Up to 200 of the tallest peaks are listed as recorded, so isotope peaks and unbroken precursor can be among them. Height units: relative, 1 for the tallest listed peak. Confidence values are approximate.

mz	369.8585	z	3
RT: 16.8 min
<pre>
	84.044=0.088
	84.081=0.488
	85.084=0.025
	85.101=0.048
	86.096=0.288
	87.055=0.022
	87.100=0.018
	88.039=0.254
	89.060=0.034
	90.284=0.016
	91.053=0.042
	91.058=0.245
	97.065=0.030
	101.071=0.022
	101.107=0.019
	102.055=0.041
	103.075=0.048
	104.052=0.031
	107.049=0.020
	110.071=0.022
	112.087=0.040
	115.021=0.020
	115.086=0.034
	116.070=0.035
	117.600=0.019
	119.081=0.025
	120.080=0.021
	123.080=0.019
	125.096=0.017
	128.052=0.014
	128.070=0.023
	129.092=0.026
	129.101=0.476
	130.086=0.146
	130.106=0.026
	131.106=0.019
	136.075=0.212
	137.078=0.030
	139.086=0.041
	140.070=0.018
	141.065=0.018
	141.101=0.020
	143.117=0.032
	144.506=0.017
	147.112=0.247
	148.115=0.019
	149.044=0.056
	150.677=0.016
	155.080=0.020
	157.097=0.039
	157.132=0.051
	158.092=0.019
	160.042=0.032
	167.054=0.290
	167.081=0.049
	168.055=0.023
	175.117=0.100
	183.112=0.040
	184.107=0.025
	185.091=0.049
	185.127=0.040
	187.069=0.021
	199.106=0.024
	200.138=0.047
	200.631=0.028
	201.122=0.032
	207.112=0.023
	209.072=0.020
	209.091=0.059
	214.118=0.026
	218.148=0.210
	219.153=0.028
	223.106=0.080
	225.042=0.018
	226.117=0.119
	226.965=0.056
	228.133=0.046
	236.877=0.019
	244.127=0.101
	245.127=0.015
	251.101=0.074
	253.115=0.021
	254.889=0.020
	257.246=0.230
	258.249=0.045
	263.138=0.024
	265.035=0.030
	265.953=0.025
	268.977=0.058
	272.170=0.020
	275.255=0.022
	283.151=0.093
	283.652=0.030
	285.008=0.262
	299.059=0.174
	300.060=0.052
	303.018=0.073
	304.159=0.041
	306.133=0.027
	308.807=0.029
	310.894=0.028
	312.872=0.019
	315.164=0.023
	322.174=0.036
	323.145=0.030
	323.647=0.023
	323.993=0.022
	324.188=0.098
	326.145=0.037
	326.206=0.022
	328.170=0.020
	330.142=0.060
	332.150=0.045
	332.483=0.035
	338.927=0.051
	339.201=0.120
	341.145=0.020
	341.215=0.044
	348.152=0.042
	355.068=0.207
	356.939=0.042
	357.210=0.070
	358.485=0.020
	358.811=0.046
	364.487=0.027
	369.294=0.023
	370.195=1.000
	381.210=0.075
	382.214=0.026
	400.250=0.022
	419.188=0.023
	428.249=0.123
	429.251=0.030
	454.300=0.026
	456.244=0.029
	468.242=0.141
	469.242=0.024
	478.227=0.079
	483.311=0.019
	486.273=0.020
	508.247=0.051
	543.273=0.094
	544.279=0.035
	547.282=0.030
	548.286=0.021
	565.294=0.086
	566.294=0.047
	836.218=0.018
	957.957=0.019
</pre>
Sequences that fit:
* DKLADPSYAK, probability 0.99
Modified residues: none
Molecular formula: C49H78N12O17
Theoretical neutral mass: 1106.5608 Da
Mass error: -6.4 ppm
Explained intensity: 41%
Taxon: Nitrospira moscoviensis
Ion assignments: imm. K-NH3 84.08, imm. K-NH3 M+1 85.08, imm. L/I 86.10, imm. L/I M+1 87.10, a1+ 88.04, imm. K 101.11, y1-H2O+ 129.10, y1-NH3+ 130.09, y1-H2O+ M+1 130.11, imm. Y 136.08, imm. Y M+1 137.08, y1+ 147.11, y1+ M+1 148.12, y2-H2O+ 200.14, y2-NH3+ 201.12, y2+ 218.15, y2+ M+1 219.15, b2-H2O+ 226.12, b2+ 244.13, b5-H2O++ 263.14, y5++ 283.15, y5++ M+1 283.65, int PSY-H2O 330.14, y6-NH3++ 332.15, b3-H2O+ 339.20, int PSY 348.15, b3+ 357.21, y3+ 381.21, y3+ M+1 382.21, a4+ 400.25, int PSYA 419.19, b4+ 428.25, b4+ M+1 429.25, y4+ 468.24, y4+ M+1 469.24, b5+ 543.27, b5+ M+1 544.28, y5-H2O+ 547.28, y5-H2O+ M+1 548.29, y5+ 565.29, y5+ M+1 566.29

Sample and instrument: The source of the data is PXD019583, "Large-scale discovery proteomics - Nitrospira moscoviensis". Origin (species): Nitrospira moscoviensis. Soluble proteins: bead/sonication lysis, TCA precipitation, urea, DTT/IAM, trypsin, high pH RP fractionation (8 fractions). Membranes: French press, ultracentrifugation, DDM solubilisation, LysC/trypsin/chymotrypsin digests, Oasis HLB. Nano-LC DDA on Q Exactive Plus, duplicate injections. The sample: run type: fraction series; strain: M-1; genome: NZ_CP011801.1; material: cells; medium: NOB mineral salts medium with nitrite; setting: membrane bioreactor, steady state; extract: soluble protein fraction, high pH reversed-phase fractionated; fraction: high pH fraction 1. The peptides come from proteins digested with trypsin.